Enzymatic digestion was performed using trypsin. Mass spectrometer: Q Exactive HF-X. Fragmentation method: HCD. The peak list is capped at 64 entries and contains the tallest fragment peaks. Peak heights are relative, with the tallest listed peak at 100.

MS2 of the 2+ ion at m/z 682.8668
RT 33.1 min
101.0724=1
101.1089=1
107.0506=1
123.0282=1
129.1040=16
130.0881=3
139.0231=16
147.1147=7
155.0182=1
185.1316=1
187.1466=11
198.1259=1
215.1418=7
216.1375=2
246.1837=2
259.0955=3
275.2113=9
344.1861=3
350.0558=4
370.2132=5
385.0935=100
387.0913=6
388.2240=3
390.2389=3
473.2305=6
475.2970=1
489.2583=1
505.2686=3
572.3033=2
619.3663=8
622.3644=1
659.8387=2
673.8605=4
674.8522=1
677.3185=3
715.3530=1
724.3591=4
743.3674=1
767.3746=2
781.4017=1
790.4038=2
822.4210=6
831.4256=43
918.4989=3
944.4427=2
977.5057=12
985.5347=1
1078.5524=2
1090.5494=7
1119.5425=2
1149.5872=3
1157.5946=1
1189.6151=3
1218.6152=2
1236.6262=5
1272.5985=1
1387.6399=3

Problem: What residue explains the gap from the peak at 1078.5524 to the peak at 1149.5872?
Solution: gap=71.0348; residue=alanine (A); residue mass=71.0371

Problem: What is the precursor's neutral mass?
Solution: 1363.719 Da; that is (m/z − 1.00728) times 2.

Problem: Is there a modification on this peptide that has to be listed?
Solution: Nope.

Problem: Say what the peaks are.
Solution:
ion	m/z
y1 +K	147.11
y2 +V	246.18
y4 +TQ	475.30
y5 +F	622.36
y8 +PEE	977.51
y8++	489.26
y9 +T	1078.55
y10 +A	1149.59
y11 +S	1236.63
b2 +KS	216.14
b4 +AT	388.22
b7 +PEE	743.37
b10 +FTQ	1119.54
b11 +V	1218.62
y1-H2O	129.10
y1-NH3	130.09
b2-H2O	198.13
b4-H2O	370.21
a1	101.11
prec-H2O++	673.86
imm. Q	101.07

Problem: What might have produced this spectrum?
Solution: KSATPEEFTQVK
Reliability: 0.99
Close rivals: none close

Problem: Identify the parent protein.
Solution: LTA synthase family protein (KII88_00095, A0AB35FVM8, Leuconostoc gelidum), residues 240 to 251 (not unique: other genes encoding it, 2).

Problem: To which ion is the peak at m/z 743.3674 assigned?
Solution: m/z 743.3674 is b7: the first 7 residues (KSATPEE), charge 1+.

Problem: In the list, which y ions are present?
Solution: y1, y2, y4, y5, y8, y9, y10 and y11.

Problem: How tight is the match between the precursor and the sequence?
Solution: Computed m/z 682.8564, giving +15.2 ppm error.